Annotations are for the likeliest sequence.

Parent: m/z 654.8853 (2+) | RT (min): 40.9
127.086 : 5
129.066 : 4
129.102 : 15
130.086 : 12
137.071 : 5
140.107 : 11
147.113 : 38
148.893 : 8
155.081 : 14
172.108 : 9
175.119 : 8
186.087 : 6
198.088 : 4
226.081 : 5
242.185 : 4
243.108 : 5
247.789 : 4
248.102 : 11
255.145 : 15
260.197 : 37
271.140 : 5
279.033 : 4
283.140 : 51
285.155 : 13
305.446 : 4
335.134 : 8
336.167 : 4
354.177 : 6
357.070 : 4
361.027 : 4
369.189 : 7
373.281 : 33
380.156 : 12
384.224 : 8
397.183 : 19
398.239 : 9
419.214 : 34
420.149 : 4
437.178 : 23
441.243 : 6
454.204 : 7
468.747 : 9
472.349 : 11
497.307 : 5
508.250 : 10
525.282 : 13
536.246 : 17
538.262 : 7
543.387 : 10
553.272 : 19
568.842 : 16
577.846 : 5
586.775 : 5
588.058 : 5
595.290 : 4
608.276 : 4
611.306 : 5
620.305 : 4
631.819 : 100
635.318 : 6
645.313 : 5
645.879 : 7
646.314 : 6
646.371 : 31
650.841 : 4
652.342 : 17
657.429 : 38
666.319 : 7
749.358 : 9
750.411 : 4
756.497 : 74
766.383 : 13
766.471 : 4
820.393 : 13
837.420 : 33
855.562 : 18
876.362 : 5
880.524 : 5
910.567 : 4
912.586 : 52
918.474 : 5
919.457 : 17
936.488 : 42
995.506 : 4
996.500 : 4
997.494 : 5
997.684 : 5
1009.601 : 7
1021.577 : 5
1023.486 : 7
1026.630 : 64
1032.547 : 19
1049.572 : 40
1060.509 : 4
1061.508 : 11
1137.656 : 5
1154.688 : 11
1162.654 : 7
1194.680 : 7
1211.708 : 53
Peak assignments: 147.113 (y1) | 260.197 (y2) | 373.281 (y3) | 472.349 (y4) | 543.387 (y5) | 657.429 (y6) | 756.497 (y7) | 855.562 (y8) | 912.586 (y9) | 1026.630 (y10) | 1154.688 (y11) | 577.846 (y11^2+) | 1211.708 (y12) | 155.081 (b2) | 283.140 (b3) | 397.183 (b4) | 454.204 (b5) | 553.272 (b6) | 652.342 (b7) | 766.383 (b8) | 837.420 (b9) | 936.488 (b10) | 1049.572 (b11) | 1162.654 (b12) | 129.102 (y1-H2O) | 130.086 (y1-NH3) | 242.185 (y2-H2O) | 1009.601 (y10-NH3) | 1137.656 (y11-NH3) | 1194.680 (y12-NH3) | 137.071 (b2-H2O) | 380.156 (b4-NH3) | 437.178 (b5-NH3) | 536.246 (b6-NH3) | 635.318 (b7-NH3) | 749.358 (b8-NH3) | 820.393 (b9-NH3) | 918.474 (b10-H2O) | 919.457 (b10-NH3) | 1032.547 (b11-NH3) | 127.086 (a2) | 255.145 (a3) | 369.189 (a4) | 1021.577 (a11) | 645.879 (prec-H2O^2+) | 646.371 (prec-NH3^2+) | 186.087 (int GQ) | 243.108 (int QN) | 271.140 (int NGV) | 285.155 (int VNA) | 384.224 (int VVNA) | 398.239 (int NAVL)
Proposed sequence: PGQNGVVNAVLIK 99%
Calculated monoisotopic mass: 1307.7561 Da
Error: -0.1 ppm
Bonds covered: 12 of 12
Protein match: Small ribosomal subunit protein eS8 (rps8e, A0A060HMZ5)
Residues: 115-127
Observed mass: 1307.756 Da
Order not shown by the fragments: none

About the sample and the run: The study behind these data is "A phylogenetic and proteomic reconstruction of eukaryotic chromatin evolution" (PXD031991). Sample conditions: organism: Acanthamoeba castellanii; extract: acid-extracted histones. The protease used was trypsin. Data were collected with HCD fragmentation on Orbitrap Fusion Lumos.